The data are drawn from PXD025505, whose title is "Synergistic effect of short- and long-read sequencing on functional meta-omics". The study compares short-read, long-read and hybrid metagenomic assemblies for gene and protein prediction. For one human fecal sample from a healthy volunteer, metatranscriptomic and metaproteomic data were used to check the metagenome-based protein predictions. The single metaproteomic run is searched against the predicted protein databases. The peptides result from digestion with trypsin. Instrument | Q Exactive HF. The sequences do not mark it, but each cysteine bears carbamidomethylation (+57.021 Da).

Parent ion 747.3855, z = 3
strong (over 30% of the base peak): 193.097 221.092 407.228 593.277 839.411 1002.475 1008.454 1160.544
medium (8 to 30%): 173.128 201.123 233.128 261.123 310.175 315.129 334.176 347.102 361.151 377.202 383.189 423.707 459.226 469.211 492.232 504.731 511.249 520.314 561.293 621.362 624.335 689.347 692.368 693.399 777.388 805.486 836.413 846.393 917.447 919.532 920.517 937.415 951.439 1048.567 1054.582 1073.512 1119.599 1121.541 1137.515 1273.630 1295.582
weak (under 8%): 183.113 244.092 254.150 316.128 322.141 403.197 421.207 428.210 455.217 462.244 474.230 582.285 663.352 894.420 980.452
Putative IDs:
  NPIHVTDCALAGADIATIPYK	99%
Mods: only the fixed ones | Theoretical neutral mass: 2239.1307 Da | Mass error: +1.8 ppm | Bond coverage: 12 of 20 | Precursor neutral mass: 2239.135 Da
Identified fragments: 407.228 [y3], 1008.454 [b9], 1048.567 [y10], 920.517 [y8], 504.731 [b9++], 1119.599 [y11], 1121.541 [b10], 937.415 [b8], 315.129 [AGAD internal], 469.211 [b8++], 347.102 [DCA internal], 310.175 [y2], 520.314 [y4], 917.447 [b18++], 805.486 [y7], 621.362 [y5], 777.388 [b7], 462.244 [b4], 244.092 [GAD internal]
Likely also present: GYLSAYFVTDTEK, 2+, precursor 747.36. Ions: 221.092 [b2], 334.176 [b3], 377.202 [y3], 421.207 [b4], 492.232 [y4], 593.277 [y5], 839.411 [y7], 1002.475 [y8], 1073.512 [y9], 1160.544 [y10], 1273.630 [y11]